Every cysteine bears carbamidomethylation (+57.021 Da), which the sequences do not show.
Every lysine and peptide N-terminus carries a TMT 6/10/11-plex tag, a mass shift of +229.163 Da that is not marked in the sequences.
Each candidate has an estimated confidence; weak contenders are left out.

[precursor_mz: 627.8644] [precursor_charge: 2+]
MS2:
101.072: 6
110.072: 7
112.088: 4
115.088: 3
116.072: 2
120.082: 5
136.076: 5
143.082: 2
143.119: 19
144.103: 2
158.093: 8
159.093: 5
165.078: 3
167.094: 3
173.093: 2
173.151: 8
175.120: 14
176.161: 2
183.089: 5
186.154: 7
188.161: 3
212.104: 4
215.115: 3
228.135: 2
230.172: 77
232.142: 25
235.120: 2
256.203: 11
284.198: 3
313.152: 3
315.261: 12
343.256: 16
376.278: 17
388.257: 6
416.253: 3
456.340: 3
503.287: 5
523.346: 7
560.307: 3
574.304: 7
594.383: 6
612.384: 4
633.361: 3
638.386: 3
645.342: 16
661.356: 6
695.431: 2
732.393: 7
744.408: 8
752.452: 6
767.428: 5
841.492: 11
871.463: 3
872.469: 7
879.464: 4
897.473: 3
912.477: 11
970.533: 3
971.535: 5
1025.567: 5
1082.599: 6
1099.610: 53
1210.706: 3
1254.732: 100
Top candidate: LCGTAFK
Match probability: 0.90
Modified residues: only the fixed ones
Molecular formula: C51[13C]8H97N11[15N]2O14S
Theoretical neutral mass: 1253.7208 Da
Mass error: -5.2 ppm
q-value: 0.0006
Protein match: Elongation factor G (fusA, Q0K611)
Protein positions: 265-271
Protein's organism: Cupriavidus necator
Observed mass: 1253.714 Da
Peptide ends: one end was not made by the enzyme
Stretches of unproven order: none
Peak annotations:
- imm. F, 120.082
- whole tag, 230.172
- a1, 315.261
- b1, 343.256
- y1, 376.278
- b2, 503.287
- y2, 523.346
- b3, 560.307
- y3, 594.383
- a4, 633.361
- b4, 661.356
- y4, 695.431
- b5, 732.393
- y5, 752.452
- b6, 879.464
- y6, 912.477
- prec, 1254.732

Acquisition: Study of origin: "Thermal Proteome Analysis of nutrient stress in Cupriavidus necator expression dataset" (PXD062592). Species of origin: Cupriavidus necator H16. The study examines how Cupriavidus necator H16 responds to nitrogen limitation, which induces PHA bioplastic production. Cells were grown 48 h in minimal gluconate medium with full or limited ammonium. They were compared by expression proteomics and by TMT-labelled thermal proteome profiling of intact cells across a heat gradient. Experimental condition: strain: H16; material: cells. Cleavage enzyme: trypsin. The experiment used Q Exactive as its mass spectrometer. These are deconvoluted peaks, so an ion of higher charge, the precursor included, can appear at its 1+ m/z.